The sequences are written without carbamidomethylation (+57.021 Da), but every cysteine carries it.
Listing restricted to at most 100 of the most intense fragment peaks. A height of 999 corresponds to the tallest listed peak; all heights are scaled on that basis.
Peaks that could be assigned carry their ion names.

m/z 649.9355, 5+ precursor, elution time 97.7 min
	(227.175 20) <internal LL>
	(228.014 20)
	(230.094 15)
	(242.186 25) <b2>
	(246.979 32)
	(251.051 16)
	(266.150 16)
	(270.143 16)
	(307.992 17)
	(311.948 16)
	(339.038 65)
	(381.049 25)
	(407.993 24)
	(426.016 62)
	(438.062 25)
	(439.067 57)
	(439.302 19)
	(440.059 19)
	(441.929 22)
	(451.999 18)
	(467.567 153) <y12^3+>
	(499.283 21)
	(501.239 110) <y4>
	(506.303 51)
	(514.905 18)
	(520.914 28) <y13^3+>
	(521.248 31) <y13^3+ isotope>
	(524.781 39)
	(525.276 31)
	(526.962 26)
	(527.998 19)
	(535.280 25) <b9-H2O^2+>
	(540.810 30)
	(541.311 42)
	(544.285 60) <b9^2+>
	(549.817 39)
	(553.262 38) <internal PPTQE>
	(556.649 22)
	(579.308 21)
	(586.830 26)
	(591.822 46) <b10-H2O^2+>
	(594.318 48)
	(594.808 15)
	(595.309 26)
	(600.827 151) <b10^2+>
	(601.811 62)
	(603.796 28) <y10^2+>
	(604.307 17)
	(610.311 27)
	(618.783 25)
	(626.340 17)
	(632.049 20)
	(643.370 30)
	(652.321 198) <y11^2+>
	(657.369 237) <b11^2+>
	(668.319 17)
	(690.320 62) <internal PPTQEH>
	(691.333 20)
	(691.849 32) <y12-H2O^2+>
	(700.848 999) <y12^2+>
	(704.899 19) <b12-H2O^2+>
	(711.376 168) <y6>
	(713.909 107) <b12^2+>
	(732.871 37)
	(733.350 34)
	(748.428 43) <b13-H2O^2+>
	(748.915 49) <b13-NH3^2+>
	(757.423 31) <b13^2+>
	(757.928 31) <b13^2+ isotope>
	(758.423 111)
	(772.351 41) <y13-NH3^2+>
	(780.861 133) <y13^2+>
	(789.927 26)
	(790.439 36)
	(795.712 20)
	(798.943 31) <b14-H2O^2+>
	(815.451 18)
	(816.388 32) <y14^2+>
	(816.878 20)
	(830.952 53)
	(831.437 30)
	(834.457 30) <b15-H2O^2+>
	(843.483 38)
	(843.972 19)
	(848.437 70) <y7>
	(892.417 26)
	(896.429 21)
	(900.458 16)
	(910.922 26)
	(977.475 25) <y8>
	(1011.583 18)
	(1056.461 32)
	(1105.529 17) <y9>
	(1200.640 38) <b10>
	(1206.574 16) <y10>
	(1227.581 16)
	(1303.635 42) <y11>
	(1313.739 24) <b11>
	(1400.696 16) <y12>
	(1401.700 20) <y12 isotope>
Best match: LKEKTEQETLLLSTACPPTQEHPLPNDR
Probability: 99%
Modified residues: only the fixed ones; Theoretical neutral mass: 3244.6398 Da; Intensity explained: 64%; Backbone bonds with an ion: 16 of 27; Species: Homo sapiens; Order not shown by the fragments: L1-K2, E3-T9, P23-L24, P25-R28

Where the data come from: The study's record names Homo sapiens and Mus musculus. Protein digestion was performed with trypsin. Spectra from Q Exactive.